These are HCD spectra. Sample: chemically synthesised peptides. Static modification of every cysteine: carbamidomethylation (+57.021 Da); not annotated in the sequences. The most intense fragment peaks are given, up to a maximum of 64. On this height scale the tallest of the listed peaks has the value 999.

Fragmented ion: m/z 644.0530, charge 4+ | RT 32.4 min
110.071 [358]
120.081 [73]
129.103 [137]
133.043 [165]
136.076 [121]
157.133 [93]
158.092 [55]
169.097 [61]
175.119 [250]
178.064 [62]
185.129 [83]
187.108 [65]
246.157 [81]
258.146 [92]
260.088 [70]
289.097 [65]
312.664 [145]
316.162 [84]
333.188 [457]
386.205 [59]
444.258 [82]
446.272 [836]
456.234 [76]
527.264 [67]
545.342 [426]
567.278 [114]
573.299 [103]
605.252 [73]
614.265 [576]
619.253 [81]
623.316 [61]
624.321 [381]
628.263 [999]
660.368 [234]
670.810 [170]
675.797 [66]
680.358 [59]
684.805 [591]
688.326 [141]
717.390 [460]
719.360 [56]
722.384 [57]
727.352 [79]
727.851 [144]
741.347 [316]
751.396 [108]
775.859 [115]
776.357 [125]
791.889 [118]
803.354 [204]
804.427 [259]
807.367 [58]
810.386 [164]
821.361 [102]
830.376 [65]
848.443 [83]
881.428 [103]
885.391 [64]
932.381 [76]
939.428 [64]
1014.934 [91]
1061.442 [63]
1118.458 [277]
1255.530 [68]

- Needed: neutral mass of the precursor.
  From (m/z − 1.00728) × 4 we get 2572.183 Da.

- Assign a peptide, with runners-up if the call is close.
  TRSVEDDEEGHLICQSGDVLSAR, 0.99

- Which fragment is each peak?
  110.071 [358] imm. H
120.081 [73] none
129.103 [137] none
133.043 [165] imm. C(cam)
136.076 [121] none
157.133 [93] none
158.092 [55] y1-NH3
169.097 [61] internal-SV-H2O
175.119 [250] y1
178.064 [62] none
185.129 [83] none
187.108 [65] internal-SV
246.157 [81] y2
258.146 [92] none
260.088 [70] internal-SGD
289.097 [65] internal-CQ
312.664 [145] none
316.162 [84] y3-NH3
333.188 [457] y3
386.205 [59] none
444.258 [82] b4
446.272 [836] y4
456.234 [76] none
527.264 [67] none
545.342 [426] y5
567.278 [114] none
573.299 [103] b5
605.252 [73] none
614.265 [576] none
619.253 [81] b11-H2O++
623.316 [61] none
624.321 [381] none
628.263 [999] b11++
660.368 [234] y6
670.810 [170] none
675.797 [66] b12-H2O++
680.358 [59] none
684.805 [591] b12++
688.326 [141] b6
717.390 [460] y7
719.360 [56] y13-H2O++
722.384 [57] none
727.352 [79] none
727.851 [144] none
741.347 [316] b13++
751.396 [108] none
775.859 [115] none
776.357 [125] none
791.889 [118] none
803.354 [204] b7
804.427 [259] y8
807.367 [58] none
810.386 [164] none
821.361 [102] b14++
830.376 [65] none
848.443 [83] none
881.428 [103] none
885.391 [64] b15++
932.381 [76] none
939.428 [64] none
1014.934 [91] b18++
1061.442 [63] b9
1118.458 [277] b10
1255.530 [68] b11

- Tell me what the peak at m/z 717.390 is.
  The ion y7 gives the peak at m/z 717.390; it corresponds to the last 7 residues (GDVLSAR), charge 1+.